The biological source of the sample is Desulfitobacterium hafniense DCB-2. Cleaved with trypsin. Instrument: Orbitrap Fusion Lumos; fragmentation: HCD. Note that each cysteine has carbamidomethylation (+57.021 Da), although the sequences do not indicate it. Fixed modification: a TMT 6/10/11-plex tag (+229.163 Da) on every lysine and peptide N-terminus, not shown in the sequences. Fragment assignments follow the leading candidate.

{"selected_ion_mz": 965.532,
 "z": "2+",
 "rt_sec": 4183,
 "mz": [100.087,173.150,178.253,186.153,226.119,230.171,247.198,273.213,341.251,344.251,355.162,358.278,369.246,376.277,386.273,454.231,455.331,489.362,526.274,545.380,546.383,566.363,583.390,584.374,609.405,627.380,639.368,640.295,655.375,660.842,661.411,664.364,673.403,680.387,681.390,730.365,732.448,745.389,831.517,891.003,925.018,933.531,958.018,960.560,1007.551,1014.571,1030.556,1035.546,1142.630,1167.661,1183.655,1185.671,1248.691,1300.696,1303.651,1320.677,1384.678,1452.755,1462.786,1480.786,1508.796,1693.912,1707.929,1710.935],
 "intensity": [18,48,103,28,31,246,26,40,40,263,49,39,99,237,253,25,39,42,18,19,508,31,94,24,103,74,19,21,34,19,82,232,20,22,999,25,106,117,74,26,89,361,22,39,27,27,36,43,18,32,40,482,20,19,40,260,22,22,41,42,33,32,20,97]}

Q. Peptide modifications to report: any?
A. Yes. Modification entry: oxidation on M3.

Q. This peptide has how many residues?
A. Peptide length = 13 residues.

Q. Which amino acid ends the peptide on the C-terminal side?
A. Lysine, K.

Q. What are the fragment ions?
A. 376.28 = y1 +K, 489.36 = y2 +L, 546.38 = y3 +G, 661.41 = y4 +D, 732.45 = y5 +A, 831.52 = y6 +V, 960.56 = y7 +E, 1185.67 = y9 +PQ, 1300.70 = y10 +D, 386.27 = b1 +R, 745.39 = b4 +PM[+15.9949]D, 1384.68 = b10, 1167.66 = y9-H2O, 1480.79 = y12-CH4SO, 566.36 = b3-CH4SO, 681.39 = b4-CH4SO, 1035.55 = b7-CH4SO, 1320.68 = b10-CH4SO, 358.28 = a1, 455.33 = a2, 933.53 = precursor-CH4SO^2, 355.16 = int PQE, 454.23 = int PQEV, 640.30 = int PQEVAD, 230.17 = cleaved tag

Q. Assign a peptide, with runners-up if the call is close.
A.
* RPM[+15.9949]DPQEVADGLK (confidence 99%)

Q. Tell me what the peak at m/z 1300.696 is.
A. The peak at m/z 1300.696 is y10: the last 10 residues (DPQEVADGLK), charge 1+.